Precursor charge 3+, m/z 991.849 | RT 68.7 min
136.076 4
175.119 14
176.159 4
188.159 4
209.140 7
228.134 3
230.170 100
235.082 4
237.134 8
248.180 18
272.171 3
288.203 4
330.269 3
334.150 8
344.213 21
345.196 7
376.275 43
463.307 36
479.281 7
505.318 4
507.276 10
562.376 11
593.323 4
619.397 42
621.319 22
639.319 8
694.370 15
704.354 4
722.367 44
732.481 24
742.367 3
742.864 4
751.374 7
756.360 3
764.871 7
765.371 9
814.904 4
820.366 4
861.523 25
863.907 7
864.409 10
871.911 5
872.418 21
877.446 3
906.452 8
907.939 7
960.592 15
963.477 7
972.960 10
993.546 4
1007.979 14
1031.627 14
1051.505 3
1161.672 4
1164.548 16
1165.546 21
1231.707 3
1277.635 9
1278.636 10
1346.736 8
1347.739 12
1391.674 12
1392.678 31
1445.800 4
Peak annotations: 376.275: y1, 463.307: y2, 562.376: y3, 619.397: y4, 732.481: y5, 861.523: y6, 960.592: y7, 1031.627: y8, 1231.707: y10, 1346.736: y11, 1445.800: y12, 877.446: y23+++, 344.213: b1, 507.276: b2, 621.319: b3, 722.367: b4, 906.452: b6, 963.477: b7, 1164.548: b9, 1277.635: b10, 1391.674: b11, 764.871: b12++, 871.911: b14++, 704.354: b4-H2O, 756.360: b12-NH3++, 479.281: a2, 593.323: a3, 694.370: a4, 209.140: int. HV-CO, 228.134: int. NL, 237.134: int. HV, 136.076: imm. Y, 230.170: whole tag, 765.371: b12++ iso1, 1165.546: b9 iso1, 1278.636: b10 iso1, 1347.739: y11 iso1
Putative IDs:
1) [+229.1629]-NYNTPSGSNLNHVDAEAVEIGVSK[+229.1629] 99%
Theoretical neutral mass: 2972.5245 Da
Bond coverage: 20 of 23
Source protein: Breast carcinoma-amplified sequence 3 homolog (rudhira, Q8SY41)
Protein positions: 799-822
Taxon: Drosophila melanogaster
Observed mass: 2972.525 Da

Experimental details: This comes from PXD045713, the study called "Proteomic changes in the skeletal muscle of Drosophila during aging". Species of origin: Drosophila melanogaster. The sample: run type: fraction series; strain: w1118; material: thorax (skeletal muscle), male; mixed conditions: age 1 week and 8 weeks; fraction: 9. The protein sample was treated with trypsin for digestion. These are HCD spectra acquired on Orbitrap Fusion.